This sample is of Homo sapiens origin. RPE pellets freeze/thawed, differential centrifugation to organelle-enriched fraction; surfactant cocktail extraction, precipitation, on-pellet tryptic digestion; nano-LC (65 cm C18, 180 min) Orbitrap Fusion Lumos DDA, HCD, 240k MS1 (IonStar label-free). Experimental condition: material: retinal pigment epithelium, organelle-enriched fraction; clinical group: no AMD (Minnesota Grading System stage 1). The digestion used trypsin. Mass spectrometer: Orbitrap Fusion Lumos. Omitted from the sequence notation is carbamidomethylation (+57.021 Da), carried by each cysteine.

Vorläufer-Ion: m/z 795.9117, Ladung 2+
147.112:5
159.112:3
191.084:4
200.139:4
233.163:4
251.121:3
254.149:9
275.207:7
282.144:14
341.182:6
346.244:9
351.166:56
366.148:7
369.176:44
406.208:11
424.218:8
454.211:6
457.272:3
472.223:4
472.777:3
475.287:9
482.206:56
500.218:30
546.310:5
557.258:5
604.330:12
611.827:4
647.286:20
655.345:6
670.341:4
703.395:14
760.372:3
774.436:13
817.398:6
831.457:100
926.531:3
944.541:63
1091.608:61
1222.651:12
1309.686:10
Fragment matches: y1 at 147.112, y2 at 275.207, y3 at 346.244, y4 at 475.287, y5 at 604.330, y6 at 703.395, y7 at 774.436, y8 at 831.457, y9 at 944.541, y9^2+ at 472.777, y10 at 1091.608, y10^2+ at 546.310, y11 at 1222.651, y11^2+ at 611.827, y12 at 1309.686, y12^2+ at 655.345, b3 at 282.144, b4 at 369.176, b5 at 500.218, b6 at 647.286, b7 at 760.372, b8 at 817.398, y4-18 at 457.272, y9-18 at 926.531, b4-18 at 351.166, b5-18 at 482.206, a3 at 254.149, a4 at 341.182, a5 at 472.223, internal AK at 200.139, internal SMF at 366.148
Putative peptide: [Gln->pyro-Glu]-QAVSMFLGAVEEAKK
Chance of being right: 99%
Mods: cyclisation to pyroglutamate on the N-terminus | Formula: C71H115N17O22S | Theoretical neutral mass: 1589.8123 Da | Error: -2.2 ppm | Matched intensity: 93% | Bonds covered: 12 of 14 | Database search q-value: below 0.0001 | Source protein: Alpha-aminoadipic semialdehyde dehydrogenase (ALDH7A1, P49419) | Species: Homo sapiens | Observed mass: 1589.809 Da